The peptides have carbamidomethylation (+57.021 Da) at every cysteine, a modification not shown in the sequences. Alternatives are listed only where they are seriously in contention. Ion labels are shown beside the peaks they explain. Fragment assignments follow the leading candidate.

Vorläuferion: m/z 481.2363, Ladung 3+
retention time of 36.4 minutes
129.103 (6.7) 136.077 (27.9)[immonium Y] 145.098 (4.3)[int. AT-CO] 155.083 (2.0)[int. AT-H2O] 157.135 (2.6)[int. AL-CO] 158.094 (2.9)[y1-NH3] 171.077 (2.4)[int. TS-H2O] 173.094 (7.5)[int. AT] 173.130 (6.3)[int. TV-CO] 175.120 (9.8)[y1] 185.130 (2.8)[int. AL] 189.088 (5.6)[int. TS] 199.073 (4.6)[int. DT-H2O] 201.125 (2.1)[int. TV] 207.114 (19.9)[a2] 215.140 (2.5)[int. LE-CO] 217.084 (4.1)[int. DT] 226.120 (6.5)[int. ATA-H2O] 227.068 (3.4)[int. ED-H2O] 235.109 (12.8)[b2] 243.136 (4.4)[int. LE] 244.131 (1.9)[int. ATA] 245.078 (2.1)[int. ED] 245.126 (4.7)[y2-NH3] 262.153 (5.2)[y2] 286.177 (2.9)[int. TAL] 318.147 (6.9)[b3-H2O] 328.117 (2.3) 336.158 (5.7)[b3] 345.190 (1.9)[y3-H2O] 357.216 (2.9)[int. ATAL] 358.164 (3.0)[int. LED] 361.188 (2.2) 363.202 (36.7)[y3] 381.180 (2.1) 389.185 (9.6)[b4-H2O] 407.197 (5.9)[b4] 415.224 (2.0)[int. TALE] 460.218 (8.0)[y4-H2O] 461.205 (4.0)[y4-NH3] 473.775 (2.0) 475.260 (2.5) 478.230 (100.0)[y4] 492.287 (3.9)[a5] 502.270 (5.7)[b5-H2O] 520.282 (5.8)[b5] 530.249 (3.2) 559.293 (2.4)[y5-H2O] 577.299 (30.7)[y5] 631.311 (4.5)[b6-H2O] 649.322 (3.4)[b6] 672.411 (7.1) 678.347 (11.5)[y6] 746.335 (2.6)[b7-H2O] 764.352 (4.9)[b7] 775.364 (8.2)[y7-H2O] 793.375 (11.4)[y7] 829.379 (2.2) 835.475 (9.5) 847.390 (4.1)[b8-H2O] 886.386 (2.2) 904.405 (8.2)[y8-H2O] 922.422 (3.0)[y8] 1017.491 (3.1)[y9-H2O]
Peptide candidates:
#1 YATALEDTVDTSR: secure, 99%
Molecular formula: C60H96N16O25; Mass error: +9.6 ppm; Precursor neutral mass: 1440.687 Da

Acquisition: The sample is from Homo sapiens. Proteolysis was carried out with trypsin. Fragmentation mode: HCD.